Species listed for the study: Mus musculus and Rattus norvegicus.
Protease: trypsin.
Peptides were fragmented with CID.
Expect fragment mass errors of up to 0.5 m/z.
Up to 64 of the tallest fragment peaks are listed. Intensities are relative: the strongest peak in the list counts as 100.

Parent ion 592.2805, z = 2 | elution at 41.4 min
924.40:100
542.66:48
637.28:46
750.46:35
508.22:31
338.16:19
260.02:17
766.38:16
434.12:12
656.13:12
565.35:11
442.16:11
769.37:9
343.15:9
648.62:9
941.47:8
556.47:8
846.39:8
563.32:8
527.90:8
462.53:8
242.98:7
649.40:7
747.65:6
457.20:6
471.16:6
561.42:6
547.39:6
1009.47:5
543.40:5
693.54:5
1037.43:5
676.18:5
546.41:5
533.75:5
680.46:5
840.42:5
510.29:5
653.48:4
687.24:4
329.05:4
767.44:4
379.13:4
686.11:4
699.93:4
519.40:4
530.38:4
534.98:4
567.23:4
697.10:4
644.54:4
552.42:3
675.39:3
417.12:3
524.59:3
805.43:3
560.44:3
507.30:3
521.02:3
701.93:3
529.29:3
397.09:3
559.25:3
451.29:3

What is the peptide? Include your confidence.
VC[Carbamidomethyl]C[Propionamide]IEGIYR 0.90

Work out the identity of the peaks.
b_2+ at 260.02, y_2+ at 338.16, b_3+ at 434.12, y_3+ at 451.29, y_4+ at 508.22, y_8++ at 542.66, y_5+ at 637.28, b_5+ at 676.18, y_6+ at 750.46, b_7+ at 846.39, y_7+ at 924.40, b_8+ at 1009.47

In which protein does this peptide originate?
Voltage-dependent calcium channel gamma-4 subunit (Cacng4, Q9JJV4, Mus musculus), residues 69 to 77.

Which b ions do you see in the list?
b2, b3, b5, b7 and b8.